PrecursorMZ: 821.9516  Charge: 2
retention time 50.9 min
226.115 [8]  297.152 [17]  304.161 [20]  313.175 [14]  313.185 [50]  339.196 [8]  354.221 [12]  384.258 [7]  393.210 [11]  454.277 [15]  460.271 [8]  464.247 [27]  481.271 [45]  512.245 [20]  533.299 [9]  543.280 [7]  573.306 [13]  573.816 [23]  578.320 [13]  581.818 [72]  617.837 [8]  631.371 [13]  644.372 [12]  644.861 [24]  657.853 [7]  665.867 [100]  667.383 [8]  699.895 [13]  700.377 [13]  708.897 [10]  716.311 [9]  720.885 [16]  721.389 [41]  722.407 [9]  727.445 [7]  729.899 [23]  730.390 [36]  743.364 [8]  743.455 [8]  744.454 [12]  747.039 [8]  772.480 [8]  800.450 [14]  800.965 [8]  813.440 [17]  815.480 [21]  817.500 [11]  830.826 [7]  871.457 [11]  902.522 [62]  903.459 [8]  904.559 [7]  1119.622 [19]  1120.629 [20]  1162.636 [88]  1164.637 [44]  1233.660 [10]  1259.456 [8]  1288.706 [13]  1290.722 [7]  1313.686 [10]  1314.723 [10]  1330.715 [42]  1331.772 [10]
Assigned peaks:
| m/z | ion |
|---|---|
| 460.271 | y4 |
| 631.371 | y5 |
| 744.454 | y6 |
| 815.480 | y7 |
| 902.522 | y8 |
| 533.299 | y9(2+) |
| 1162.636 | y10 |
| 581.818 | y10(2+) |
| 1233.660 | y11 |
| 1330.715 | y12 |
| 665.867 | y12(2+) |
| 729.899 | y13(2+) |
| 313.185 | b3 |
| 481.271 | b5 |
| 578.320 | b6 |
| 727.445 | y6-NH3 |
| 573.306 | y10-NH3(2+) |
| 1313.686 | y12-NH3 |
| 720.885 | y13-H2O(2+) |
| 721.389 | y13-NH3(2+) |
| 393.210 | b4-NH3 |
| 464.247 | b5-NH3 |
| 813.440 | p-NH3(2+) |
| 226.115 | internal-QP |
| 297.152 | internal-AQP |
Suggested sequence: LAQPAPYSAIK(carb)EAIK - 90%
Theoretical neutral mass: 1641.9090 Da | Error: -12.4 ppm

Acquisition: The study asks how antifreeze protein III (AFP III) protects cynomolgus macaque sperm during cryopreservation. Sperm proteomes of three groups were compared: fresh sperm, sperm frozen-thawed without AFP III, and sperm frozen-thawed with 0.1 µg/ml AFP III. Protein cleavage by trypsin. Acquisition instrument: timsTOF Pro.